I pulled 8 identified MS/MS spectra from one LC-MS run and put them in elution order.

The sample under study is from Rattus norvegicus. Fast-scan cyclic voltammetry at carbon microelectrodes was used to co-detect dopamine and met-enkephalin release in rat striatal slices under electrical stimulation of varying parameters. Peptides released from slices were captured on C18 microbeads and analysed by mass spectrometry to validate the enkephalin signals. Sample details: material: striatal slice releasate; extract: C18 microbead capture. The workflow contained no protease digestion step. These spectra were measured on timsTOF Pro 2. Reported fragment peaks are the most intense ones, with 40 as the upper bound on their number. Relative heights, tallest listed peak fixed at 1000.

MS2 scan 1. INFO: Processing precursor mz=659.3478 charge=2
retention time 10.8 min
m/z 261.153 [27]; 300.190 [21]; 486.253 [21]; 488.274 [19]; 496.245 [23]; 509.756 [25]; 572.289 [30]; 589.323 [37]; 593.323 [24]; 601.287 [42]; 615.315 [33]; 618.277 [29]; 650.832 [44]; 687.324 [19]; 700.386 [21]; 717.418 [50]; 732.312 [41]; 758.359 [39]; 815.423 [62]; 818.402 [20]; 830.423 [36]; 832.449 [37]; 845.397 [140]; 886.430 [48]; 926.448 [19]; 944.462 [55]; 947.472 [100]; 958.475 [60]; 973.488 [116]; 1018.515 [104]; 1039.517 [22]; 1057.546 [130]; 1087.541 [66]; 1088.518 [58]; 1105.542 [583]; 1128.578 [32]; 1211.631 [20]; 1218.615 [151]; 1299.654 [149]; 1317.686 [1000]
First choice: VLSADDKTNIKN (99%)
Precursor mass error: -9.5 ppm | Backbone bonds with an ion: 11 of 11 | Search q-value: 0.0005 | Organism: Rattus norvegicus
Marked peaks: 1317.686 = prec, 1105.542 = y10, 1218.615 = y11, 1057.546 = b10, 1018.515 = y9, 947.472 = y8, 1087.541 = y10-H2O, 815.423 = y7-NH3, 1088.518 = y10-NH3, 944.462 = b9, 717.418 = y6, 650.832 = prec-NH3^2, 601.287 = b6, 832.449 = y7, 589.323 = y5, 830.423 = b8, 572.289 = y5-NH3, 261.153 = y2, 509.756 = y9^2, 593.323 = b11^2, 1039.517 = b10-H2O, 700.386 = y6-NH3, 300.190 = b3, 486.253 = b5, 926.448 = b9-H2O, 488.274 = y4

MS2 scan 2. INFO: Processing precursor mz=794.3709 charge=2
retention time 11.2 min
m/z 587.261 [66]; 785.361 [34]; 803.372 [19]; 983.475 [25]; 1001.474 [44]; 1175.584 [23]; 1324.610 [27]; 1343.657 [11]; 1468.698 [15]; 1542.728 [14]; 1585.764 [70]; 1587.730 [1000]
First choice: PGEEPRHPTPPESGT (90%)
Precursor mass error: -3.3 ppm | Backbone bonds with an ion: 4 of 14 | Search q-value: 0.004 | Organism: Rattus norvegicus
Marked peaks: 1587.730 = prec, 587.261 = y6, 1001.474 = b9, 785.361 = y8, 1324.610 = b12, 983.475 = b9-H2O, 1175.584 = y11, 803.372 = b7

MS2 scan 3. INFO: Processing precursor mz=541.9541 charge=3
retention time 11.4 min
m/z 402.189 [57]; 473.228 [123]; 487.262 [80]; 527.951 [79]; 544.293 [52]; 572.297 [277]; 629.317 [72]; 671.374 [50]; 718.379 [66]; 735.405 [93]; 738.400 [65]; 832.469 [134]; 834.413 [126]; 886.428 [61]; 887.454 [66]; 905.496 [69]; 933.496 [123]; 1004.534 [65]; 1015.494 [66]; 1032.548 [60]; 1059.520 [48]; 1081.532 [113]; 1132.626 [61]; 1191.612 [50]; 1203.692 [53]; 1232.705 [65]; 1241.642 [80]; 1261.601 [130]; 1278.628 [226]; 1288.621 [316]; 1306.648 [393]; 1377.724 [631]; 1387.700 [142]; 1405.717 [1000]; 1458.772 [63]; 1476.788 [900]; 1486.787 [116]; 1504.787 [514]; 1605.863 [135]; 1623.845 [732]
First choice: SGEKAVGKEEKYVVT (99%)
Precursor mass error: -6.8 ppm | Backbone bonds with an ion: 9 of 14 | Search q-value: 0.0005
Marked peaks: 1405.717 = b13, 1476.788 = a14, 1623.845 = prec, 1377.724 = a13, 1504.787 = b14, 1306.648 = b12, 1288.621 = b12-H2O, 572.297 = b6, 1387.700 = b13-H2O, 473.228 = b5, 1486.787 = b14-H2O, 629.317 = b7, 1015.494 = b10, 738.400 = y6, 402.189 = b4

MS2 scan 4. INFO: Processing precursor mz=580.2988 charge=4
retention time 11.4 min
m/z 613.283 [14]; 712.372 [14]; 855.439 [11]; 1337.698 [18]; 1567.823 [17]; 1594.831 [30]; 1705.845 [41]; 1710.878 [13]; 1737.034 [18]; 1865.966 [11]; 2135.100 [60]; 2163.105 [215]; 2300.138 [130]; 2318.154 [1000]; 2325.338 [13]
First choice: RTPEEKDRILVQEDRAPEH (90%)
Precursor mass error: -4.9 ppm | Backbone bonds with an ion: 6 of 18 | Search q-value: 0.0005
Marked peaks: 2318.154 = prec, 2163.105 = b18, 2135.100 = a18, 1705.845 = y14, 1594.831 = b13, 1337.698 = b11, 613.283 = b5, 1865.966 = b15, 855.439 = b14^2

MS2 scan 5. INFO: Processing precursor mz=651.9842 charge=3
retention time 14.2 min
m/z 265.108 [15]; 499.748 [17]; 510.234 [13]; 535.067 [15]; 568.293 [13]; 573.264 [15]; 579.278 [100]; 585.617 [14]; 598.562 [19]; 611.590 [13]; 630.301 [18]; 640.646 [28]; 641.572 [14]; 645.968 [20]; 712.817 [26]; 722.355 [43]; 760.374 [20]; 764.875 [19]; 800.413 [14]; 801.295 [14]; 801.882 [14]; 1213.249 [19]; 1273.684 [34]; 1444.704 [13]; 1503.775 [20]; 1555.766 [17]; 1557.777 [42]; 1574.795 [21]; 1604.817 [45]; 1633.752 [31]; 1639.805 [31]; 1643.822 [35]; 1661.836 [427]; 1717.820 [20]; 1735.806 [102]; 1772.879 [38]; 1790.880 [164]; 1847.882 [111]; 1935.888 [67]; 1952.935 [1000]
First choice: YEGTDDKVRRDLATDLS (90%)
Precursor mass error: -6.7 ppm | Backbone bonds with an ion: 6 of 16 | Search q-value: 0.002 | Organism: Rattus norvegicus
Marked peaks: 1661.836 = y15, 1790.880 = y16, 1735.806 = b15, 1604.817 = y14, 1772.879 = y16-H2O, 1643.822 = y15-H2O, 1503.775 = y13, 760.374 = b13^2

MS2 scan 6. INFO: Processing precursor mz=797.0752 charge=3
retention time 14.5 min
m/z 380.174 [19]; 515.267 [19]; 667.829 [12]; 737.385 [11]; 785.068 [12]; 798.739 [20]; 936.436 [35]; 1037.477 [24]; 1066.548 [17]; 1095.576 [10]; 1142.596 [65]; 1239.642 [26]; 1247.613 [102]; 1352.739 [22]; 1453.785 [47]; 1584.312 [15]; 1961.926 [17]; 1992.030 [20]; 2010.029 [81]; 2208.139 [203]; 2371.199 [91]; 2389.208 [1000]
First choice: GEKLSPKSDISPLTPRESSPTY (90%)
Precursor mass error: -5.6 ppm | Backbone bonds with an ion: 9 of 21 | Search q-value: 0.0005 | Organism: Rattus norvegicus
Marked peaks: 2389.208 = prec, 2208.139 = b21, 1247.613 = y11, 2010.029 = b19, 1142.596 = b11, 1453.785 = b14, 936.436 = y8, 1239.642 = b12, 1037.477 = y9, 1352.739 = b13, 1992.030 = b19-H2O, 515.267 = b5, 380.174 = y3, 1961.926 = y18, 667.829 = y12^2, 1095.576 = b21-H2O^2

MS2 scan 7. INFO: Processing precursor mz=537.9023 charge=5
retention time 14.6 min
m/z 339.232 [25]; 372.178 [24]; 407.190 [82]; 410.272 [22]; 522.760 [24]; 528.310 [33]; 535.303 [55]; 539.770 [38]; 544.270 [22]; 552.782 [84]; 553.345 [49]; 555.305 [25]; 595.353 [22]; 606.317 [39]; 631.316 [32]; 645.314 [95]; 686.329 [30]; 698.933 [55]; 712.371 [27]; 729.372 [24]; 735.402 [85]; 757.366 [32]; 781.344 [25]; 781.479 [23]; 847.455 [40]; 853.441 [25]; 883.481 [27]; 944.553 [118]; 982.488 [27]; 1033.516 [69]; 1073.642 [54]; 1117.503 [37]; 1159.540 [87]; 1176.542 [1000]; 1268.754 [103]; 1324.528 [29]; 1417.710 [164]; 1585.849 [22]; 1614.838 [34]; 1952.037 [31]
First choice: RNEFRAWTDIKPVKPIKAKPQY (90%)
Precursor mass error: -6.1 ppm | Backbone bonds with an ion: 7 of 21 | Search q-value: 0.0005 | Organism: Rattus norvegicus
Marked peaks: 1176.542 = b9, 1417.710 = b11, 944.553 = y8, 1268.754 = y11, 645.314 = b10^2, 1159.540 = b9-NH3, 407.190 = y3, 698.933 = y12^2, 606.317 = y5, 528.310 = y9-NH3^2, 757.366 = b6-NH3, 1952.037 = b16, 686.329 = b5-NH3, 339.232 = int. IKP, 522.760 = b8-NH3^2, 410.272 = int. PIKA

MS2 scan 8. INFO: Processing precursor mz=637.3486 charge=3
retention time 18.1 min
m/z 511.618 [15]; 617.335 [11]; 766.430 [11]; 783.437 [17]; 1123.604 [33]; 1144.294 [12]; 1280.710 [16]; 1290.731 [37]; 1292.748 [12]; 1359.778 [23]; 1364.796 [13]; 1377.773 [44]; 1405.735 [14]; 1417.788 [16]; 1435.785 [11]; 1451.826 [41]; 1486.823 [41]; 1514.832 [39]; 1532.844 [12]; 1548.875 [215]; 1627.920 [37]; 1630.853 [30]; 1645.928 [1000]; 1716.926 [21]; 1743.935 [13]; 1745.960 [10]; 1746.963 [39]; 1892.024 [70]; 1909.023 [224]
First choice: YTPPSLKAVQRIAESHL (90%)
Precursor mass error: -9.5 ppm | Backbone bonds with an ion: 6 of 16 | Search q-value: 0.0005 | Organism: Rattus norvegicus
Marked peaks: 1645.928 = y15, 1548.875 = y14, 1451.826 = y13, 1746.963 = y16, 1627.920 = y15-H2O, 1123.604 = y10, 1364.796 = y12, 766.430 = y14-NH3^2